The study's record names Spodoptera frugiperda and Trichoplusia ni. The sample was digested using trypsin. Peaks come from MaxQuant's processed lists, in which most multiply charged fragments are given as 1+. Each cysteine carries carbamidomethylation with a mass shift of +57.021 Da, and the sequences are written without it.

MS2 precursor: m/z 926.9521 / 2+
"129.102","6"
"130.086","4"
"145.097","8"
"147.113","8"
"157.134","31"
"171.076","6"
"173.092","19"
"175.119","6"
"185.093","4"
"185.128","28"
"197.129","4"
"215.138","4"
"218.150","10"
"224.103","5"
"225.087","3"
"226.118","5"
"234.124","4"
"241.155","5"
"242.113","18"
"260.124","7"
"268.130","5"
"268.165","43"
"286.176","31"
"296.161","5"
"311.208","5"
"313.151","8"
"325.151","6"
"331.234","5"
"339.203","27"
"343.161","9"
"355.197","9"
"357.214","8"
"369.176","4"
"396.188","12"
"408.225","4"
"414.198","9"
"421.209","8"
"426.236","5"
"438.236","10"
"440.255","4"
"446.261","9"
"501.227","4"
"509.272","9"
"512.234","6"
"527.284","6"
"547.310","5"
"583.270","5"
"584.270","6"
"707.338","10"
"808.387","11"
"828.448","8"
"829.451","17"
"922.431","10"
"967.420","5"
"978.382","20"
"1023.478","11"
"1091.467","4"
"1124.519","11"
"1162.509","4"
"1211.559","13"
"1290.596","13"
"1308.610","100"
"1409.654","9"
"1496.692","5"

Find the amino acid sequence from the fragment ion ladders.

The precursor at m/z 926.9521 with charge 2+ has a neutral mass of 1851.890 Da.

y series, reading in from the C-terminus, initial value water plus a proton (19.018):
y1 147.113: +128.095 = K
y2 218.150: +71.037 = A
y3 331.234: +113.084 = L/I
y4 446.261: +115.027 = D
y5 547.310: +101.049 = T
y6 707.338: +160.028 = C(+57.02)
y7 808.387: +101.049 = T
y8 922.431: +114.044 = N
y9 1023.478: +101.047 = T
y10 1124.519: +101.041 = T
y11 1211.559: +87.040 = S
y12 1308.610: +97.051 = P
y13 1409.654: +101.044 = T
y14 1496.692: +87.038 = S
Mass difference, last y ion to MH+: 356.20 = an unread stretch

Take a proton (1.007) as the start and read the b series from the N-terminus:
b2 185.128: +184.121 = a gap that fits A + L/I (order open)
b3 286.176: +101.048 = T
b4 357.214: +71.038 = A

These singly charged ions give only part of the sequence: [gap 184.121]TASTPSTTNTCTDLAK. L = Leu or Ile.

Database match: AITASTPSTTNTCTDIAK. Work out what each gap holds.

- AI: calculated 184.121, observed 184.121
Its calculated mass is 1851.888 Da, and the precursor gives 1851.890.

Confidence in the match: 99%
Peaks accounted for:
147.113	y1
218.150	y2
331.234	y3
446.261	y4
547.310	y5
707.338	y6
808.387	y7
922.431	y8
1023.478	y9
1124.519	y10
1211.559	y11
1308.610	y12
1409.654	y13
1496.692	y14
185.128	b2
286.176	b3
357.214	b4
129.102	y1-H2O
130.086	y1-NH3
1290.596	y12-H2O
268.165	b3-H2O
339.203	b4-H2O
426.236	b5-H2O
527.284	b6-H2O
157.134	a2
145.097	internal TA-CO
173.092	internal TA
185.093	internal PS
197.129	internal IT-H2O
215.138	internal IT
242.113	internal TAS-H2O
260.124	internal TAS
501.227	internal PSTTN